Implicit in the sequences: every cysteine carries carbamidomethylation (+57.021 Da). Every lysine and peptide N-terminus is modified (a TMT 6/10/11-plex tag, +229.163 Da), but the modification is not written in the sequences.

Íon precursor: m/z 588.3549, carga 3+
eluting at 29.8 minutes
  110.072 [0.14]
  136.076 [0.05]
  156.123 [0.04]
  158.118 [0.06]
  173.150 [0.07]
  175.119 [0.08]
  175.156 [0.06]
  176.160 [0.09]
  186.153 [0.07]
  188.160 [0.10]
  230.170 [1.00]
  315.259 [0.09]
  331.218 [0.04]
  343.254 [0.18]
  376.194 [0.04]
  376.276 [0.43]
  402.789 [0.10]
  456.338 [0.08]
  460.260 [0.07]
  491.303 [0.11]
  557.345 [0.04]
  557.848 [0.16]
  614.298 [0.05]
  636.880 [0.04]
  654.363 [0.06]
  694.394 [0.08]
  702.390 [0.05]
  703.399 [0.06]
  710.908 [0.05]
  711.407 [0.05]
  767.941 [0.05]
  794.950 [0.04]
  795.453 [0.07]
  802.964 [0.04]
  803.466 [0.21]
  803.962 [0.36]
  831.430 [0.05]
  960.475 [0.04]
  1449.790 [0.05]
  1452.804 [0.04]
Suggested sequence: LISEQKDDK, 95%
Molecular formula: C69[13C]12H138N15[15N]3O24
Monoisotopic mass: 1762.0445 Da
Mass error: -0.9 ppm
Explained intensity: 49%
Backbone bonds with an ion: 4 of 8
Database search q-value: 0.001
Source protein: Dual E2 ubiquitin-conjugating enzyme/E3 ubiquitin-protein ligase BIRC6 (Birc6, O88738)
Precursor neutral mass: 1762.043 Da
Residues whose order the peaks leave open: S3-D7
Peak labels:
230.170,intact tag
376.276,y1
343.254,b1
491.303,y2
315.259,a1
694.394,b8^2+
456.338,b2
654.363,y7^2+
711.407,y8^2+ isotope
710.908,y8^2+
702.390,y8-17^2+
636.880,b7^2+

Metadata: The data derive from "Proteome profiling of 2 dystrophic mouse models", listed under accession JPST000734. The biological source of the sample is Mus musculus. Sample details: strain: C57BL/6 background; material: tibialis anterior muscle; health: mixed: healthy and Duchenne muscular dystrophy models; multiplexed genotypes: wild type, mdx, mdx52 (3 mice each); fraction: IEF fraction 59. Digestion enzyme: trypsin. These are HCD spectra acquired on Q Exactive.